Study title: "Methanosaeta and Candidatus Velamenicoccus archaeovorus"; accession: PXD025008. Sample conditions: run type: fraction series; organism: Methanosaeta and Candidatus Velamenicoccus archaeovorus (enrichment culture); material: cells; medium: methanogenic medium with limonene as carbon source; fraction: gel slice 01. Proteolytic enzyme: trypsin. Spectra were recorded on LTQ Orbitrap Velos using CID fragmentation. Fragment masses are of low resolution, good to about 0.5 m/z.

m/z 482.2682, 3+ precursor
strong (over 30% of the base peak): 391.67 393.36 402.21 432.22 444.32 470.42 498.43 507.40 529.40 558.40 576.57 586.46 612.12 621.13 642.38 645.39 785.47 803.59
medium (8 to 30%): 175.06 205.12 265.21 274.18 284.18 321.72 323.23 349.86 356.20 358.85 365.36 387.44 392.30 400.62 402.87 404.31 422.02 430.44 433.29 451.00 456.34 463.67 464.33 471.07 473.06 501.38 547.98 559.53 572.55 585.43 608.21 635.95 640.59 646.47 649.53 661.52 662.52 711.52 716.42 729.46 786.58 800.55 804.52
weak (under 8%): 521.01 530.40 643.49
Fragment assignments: 175.06 y1, 274.18 y2, 387.44 y3, 501.38 y4, 558.40 y5, 645.39 y6, 323.23 y6²⁺, 716.42 y7, 358.85 y7²⁺, 803.59 y8, 402.21 y8²⁺, 507.40 y10²⁺, 585.43 y12²⁺, 621.13 y13²⁺, 649.53 y14²⁺, 205.12 b2, 432.22 b5, 642.38 b7, 321.72 b7²⁺, 729.46 b8, 365.36 b8²⁺, 444.32 b10²⁺, 473.06 b11²⁺, 586.46 b13²⁺, 635.95 b14²⁺, 521.01 b12-H2O²⁺, 433.29 b5 13C, 559.53 y5 13C, 643.49 b7 13C, 646.47 y6 13C, 804.52 y8 13C
Suggested sequence: FGAGVPISASGNIVR
Chance of being right: 0.99
Chemical formula: C64H105N19O19; Matched intensity: 55%; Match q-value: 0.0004; Measured neutral mass: 1443.783 Da; Order not shown by the fragments: G4-V5, P6-I7